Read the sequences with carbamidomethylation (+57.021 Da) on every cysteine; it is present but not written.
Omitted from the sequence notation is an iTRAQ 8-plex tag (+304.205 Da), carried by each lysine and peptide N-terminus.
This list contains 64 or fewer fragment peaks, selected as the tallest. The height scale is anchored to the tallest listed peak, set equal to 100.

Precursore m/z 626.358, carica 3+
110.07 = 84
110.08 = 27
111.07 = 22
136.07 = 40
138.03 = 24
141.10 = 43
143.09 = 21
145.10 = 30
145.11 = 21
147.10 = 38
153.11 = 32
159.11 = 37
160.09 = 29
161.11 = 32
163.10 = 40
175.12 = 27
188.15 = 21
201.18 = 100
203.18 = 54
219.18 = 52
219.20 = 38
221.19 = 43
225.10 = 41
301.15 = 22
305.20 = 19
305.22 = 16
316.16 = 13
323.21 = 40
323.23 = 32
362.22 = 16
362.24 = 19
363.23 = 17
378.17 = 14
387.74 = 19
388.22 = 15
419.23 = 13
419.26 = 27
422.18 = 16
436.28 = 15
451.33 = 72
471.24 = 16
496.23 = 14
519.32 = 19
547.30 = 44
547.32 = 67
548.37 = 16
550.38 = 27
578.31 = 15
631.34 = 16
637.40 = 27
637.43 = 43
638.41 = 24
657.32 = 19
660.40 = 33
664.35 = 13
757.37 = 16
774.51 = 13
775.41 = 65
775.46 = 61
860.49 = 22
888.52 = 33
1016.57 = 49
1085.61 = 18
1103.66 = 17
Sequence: GGQIDLQSHSVK
Assignment confidence: 99%
Theoretical neutral mass: 1876.0628 Da
Bonds covered: 11 of 11
Residues whose order the peaks leave open: none
Ion assignments:
ion	m/z
b1	362.24
y4^2+	387.74
b2	419.26
y1	451.33
a3	519.32
b3	547.32
y2	550.38
y3	637.43
b4	660.40
b10^2+	664.35
b5	775.41
b6	888.52
b7	1016.57
b8-18	1085.61

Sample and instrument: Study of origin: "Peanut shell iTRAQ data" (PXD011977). The sample is from Arachis hypogaea. The enzyme used for digestion was trypsin. Instrument | TripleTOF 5600.